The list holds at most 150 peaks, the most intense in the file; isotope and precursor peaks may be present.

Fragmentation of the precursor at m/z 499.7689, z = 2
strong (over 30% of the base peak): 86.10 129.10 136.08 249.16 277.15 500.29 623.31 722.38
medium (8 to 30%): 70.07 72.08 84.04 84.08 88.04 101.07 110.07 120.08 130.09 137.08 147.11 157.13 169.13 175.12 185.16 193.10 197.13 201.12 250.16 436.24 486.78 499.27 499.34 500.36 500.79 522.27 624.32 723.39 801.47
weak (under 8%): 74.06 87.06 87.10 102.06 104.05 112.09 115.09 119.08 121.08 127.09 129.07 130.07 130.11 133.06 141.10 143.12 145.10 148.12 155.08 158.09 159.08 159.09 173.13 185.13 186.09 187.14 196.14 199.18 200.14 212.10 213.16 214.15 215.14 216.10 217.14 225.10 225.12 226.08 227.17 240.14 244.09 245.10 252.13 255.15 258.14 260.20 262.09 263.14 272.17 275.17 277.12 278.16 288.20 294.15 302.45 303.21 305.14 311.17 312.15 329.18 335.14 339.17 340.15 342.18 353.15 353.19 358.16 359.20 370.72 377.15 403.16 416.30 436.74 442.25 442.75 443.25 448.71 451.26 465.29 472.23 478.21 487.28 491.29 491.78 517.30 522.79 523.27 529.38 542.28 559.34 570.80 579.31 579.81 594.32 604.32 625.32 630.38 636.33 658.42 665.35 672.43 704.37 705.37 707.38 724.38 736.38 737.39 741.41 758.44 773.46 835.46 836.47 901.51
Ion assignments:
  175.12 y1+
  272.17 y2+
  359.20 y3+
  522.27 y4+
  623.31 y5+
  722.38 y6+
  835.46 y7+
  277.15 b2+
  158.09 y1-NH3+
  255.15 y2-NH3+
  342.18 y3-NH3+
  704.37 y6-H2O+
  249.16 a2+
  173.13 internal VT-CO
  185.16 internal LV-CO
  201.12 internal VT
  213.16 internal LV
  70.07 Imm-P
  72.08 Imm-V
  74.06 Imm-T
  86.10 Imm-L/I
  112.09 Imm-R-NH3
  136.08 Imm-Y
  87.10 Imm-L/I 13C
  137.08 Imm-Y 13C
  250.16 a2+ 13C
  278.16 b2+ 13C
  523.27 y4+ 13C
  624.32 y5+ 13C
  625.32 y5+ 13C2
  705.37 y6-H2O+ 13C
  723.39 y6+ 13C
  836.47 y7+ 13C
Assignment: YLVTYSPR
Confidence: secure, 99%
Modified residues: none
Monoisotopic mass: 997.5233 Da
Error: -0.0 ppm
Explained intensity: 48%
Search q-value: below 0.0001
Protein's organism: Nasonia vitripennis
Measured neutral mass: 997.523 Da
Residues the ladder does not order: none

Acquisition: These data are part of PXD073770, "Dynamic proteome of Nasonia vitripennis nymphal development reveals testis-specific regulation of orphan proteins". Biological source: Nasonia vitripennis. Proteolysis: trypsin. Acquisition instrument: Q Exactive HF.